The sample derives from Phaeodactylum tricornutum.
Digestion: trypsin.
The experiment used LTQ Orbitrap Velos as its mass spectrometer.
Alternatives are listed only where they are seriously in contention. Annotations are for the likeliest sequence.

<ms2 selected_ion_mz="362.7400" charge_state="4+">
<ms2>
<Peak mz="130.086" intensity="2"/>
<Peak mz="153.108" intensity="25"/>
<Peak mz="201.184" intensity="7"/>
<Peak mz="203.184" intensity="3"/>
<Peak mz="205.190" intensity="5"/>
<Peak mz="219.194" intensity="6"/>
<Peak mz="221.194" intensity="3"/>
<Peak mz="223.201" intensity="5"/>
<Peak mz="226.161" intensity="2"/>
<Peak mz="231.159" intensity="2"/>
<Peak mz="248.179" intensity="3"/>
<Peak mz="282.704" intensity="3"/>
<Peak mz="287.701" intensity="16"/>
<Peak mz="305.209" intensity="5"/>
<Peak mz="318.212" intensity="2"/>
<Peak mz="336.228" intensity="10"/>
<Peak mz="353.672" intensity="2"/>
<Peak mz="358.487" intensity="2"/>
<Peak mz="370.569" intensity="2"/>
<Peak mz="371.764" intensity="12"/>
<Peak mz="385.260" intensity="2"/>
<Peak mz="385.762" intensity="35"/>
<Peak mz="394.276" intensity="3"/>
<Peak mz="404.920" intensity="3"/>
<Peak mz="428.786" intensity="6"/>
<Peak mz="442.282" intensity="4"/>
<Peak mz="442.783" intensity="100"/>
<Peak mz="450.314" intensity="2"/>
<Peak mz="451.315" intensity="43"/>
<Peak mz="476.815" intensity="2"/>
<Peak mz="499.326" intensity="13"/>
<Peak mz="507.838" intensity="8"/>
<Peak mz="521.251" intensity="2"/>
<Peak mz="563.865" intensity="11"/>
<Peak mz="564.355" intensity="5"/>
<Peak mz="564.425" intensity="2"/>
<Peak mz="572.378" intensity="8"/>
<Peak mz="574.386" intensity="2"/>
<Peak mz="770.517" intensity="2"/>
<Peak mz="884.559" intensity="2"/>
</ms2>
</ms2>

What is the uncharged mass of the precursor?
1446.931 Da, i.e. (m/z − 1.00728) × 4.

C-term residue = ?
That is lysine (K).

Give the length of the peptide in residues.
7 amino acid residues.

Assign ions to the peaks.
451.315 -> y1 +K[iTRAQ8plex]; 226.161 -> y1^2; 282.704 -> y2^2 +L; 231.159 -> b1^2 +[iTRAQ8plex]-R; 287.701 -> b2^2 +L; 336.228 -> b3^2 +P; 770.517 -> b4 +V; 385.762 -> b4^2; 884.559 -> b5 +N; 442.783 -> b5^2; 499.326 -> b6^2 +L; 358.487 -> precursor-NH3^4; 305.209 -> cleaved tag

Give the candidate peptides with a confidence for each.
[iTRAQ8plex]-RLPVNLK[iTRAQ8plex]
Probability correct: 0.90